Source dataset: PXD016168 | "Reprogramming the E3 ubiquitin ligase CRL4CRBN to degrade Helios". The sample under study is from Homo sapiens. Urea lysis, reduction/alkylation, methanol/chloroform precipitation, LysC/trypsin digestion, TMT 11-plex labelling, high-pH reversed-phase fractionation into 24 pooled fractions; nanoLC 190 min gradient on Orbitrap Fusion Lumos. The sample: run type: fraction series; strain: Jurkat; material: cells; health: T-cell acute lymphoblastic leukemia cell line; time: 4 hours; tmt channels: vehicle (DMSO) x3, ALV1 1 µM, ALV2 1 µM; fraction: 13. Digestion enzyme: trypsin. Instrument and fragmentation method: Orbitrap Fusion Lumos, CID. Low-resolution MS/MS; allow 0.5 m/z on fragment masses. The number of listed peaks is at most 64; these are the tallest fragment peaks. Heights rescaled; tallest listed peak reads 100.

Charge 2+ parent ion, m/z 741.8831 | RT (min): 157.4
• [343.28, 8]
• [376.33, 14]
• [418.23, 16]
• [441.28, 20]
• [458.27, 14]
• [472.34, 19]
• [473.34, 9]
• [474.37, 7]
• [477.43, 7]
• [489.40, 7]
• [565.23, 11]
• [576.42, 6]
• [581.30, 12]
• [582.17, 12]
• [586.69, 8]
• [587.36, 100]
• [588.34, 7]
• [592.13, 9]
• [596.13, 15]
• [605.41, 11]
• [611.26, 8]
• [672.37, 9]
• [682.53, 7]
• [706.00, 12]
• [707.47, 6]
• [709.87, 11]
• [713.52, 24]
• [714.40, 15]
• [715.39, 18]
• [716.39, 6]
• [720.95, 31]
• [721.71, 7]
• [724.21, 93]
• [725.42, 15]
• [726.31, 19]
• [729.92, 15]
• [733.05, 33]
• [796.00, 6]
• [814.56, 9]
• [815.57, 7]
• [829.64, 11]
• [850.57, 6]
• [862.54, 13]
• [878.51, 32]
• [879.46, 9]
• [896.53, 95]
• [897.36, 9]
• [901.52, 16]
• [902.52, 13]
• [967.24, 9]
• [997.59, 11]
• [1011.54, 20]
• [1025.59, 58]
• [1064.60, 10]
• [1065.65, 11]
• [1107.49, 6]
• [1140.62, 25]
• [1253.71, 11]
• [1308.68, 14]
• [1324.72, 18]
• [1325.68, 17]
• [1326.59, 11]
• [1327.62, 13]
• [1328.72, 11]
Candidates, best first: {"(+229.16)-LEDQYFPWR": "high"}
Calculated monoisotopic mass: 1481.7506 Da
Matched intensity: 44%
Precursor neutral mass: 1481.752 Da
Peaks accounted for:
y3-NH3: 441.28
y3: 458.27
b2: 472.34
b3: 587.36
y4: 605.41
b4: 715.39
b4 iso1: 716.39
precursor-H2O(2+): 733.05
a5: 850.57
b5: 878.51
y6: 896.53
y6 iso1: 897.36
a6: 997.59
y7: 1011.54
b6: 1025.59
y8: 1140.62
b8: 1308.68